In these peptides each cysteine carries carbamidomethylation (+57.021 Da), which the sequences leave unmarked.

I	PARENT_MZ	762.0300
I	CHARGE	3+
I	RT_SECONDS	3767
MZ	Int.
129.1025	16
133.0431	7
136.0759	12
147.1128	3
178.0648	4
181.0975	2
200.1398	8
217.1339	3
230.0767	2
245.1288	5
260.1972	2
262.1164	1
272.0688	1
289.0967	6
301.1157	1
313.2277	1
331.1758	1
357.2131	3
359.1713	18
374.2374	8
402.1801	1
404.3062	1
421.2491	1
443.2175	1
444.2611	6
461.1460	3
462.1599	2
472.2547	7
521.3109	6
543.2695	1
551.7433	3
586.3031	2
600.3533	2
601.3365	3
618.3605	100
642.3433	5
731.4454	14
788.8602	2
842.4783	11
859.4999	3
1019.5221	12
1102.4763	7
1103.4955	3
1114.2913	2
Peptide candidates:
  AKLN[Deamidated]DVCANDYCQIPFNLK (prob. 95%)
Modifications: deamidation on N4
Chemical formula: C99H154N26O32S2
Calculated mass: 2283.0664 Da
Error: +0.8 ppm
Share of listed intensity explained: 90%
Cleavages seen: 13 of 18
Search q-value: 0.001
From protein: Merozoite surface protein 1 (MSP1, Q8I0U8)
Position in protein: 205-223
Organism: Plasmodium falciparum
Stretches of unproven order: A1-K2, N4-D5, C7-D10
Peak annotations: 618.3605 (y5+), 359.1713 (internal PFN), 129.1025 (y1-H2O+), 731.4454 (y6+), 1019.5221 (y8+), 136.0759 (imm. Y), 842.4783 (y7-NH3+), 374.2374 (y3+), 200.1398 (b2+), 1102.4763 (b10+), 472.2547 (internal IPFN), 133.0431 (imm. C(cam)), 289.0967 (internal CQ), 521.3109 (y4+), 642.3433 (b6+), 245.1288 (internal PF), 551.7433 (b10++), 217.1339 (internal PF-CO), 601.3365 (y5-NH3+), 357.2131 (y3-NH3+), 461.1460 (internal CAND), 147.1128 (y1+), 859.4999 (y7+), 260.1972 (y2+), 230.0767 (internal ND), 543.2695 (b5+), 402.1801 (internal CQI), 301.1157 (internal AND), 313.2277 (b3+), 262.1164 (internal FN)

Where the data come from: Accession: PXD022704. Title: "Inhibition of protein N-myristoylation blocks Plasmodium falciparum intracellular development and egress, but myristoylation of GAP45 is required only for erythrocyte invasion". Sample: Plasmodium falciparum 3D7. Experimental condition: strain: 3D7; material: schizont-stage parasites (saponin-lysed infected erythrocytes); treatment: vehicle (DMSO); time: 11 hours labelling, 34 to 45 hours post-invasion; medium: RPMI 1640 with Albumax II; extract: YnMyr-labelled proteins, neutravidin enriched. enzyme=trypsin. For these measurements the instrument was Q Exactive.